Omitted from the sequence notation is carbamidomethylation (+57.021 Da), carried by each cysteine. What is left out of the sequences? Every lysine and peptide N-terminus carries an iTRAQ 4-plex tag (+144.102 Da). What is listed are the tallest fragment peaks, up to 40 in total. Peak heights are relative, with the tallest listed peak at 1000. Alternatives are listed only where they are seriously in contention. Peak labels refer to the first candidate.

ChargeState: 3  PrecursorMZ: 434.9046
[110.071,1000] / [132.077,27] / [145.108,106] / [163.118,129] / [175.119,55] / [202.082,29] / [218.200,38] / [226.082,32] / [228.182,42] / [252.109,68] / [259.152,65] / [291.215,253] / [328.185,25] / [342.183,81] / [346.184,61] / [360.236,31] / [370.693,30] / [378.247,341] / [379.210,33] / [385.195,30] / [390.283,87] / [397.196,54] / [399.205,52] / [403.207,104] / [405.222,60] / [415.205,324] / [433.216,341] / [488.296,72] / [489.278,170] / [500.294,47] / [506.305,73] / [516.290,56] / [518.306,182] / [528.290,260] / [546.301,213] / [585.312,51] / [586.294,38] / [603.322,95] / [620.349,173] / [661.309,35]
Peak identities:
y1	291.215
y2	378.247
y3	506.305
y4	620.349
y5++	379.210
b1	259.152
b2	346.184
b3	433.216
b4	546.301
b5++	342.183
b6++	399.205
y2-H2O	360.236
y3-H2O	488.296
y3-NH3	489.278
y4-NH3	603.322
y5-NH3++	370.693
b3-H2O	415.205
b4-H2O	528.290
a3	405.222
a4	518.306
HN internal	252.109
immonium H	110.071
tag ion	145.108
Assignment: NSSLHNQSK
Confidence: 0.99
Other contenders: none in contention
Modifications: only the fixed ones; Calculated monoisotopic mass: 1301.6931 Da; Precursor mass error: -0.9 ppm; Intensity explained: 82%; Source protein: Sperm head and tail associated protein (Nsun4, C4P6S0); Location: 721-729; Species: Mus musculus

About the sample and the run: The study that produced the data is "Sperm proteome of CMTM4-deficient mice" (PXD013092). Species: Mus musculus. Recorded for this sample: material: sperm; itraq mix: Cmtm4 knockout and wild type. The sample was digested using trypsin. The instrument was Q Exactive.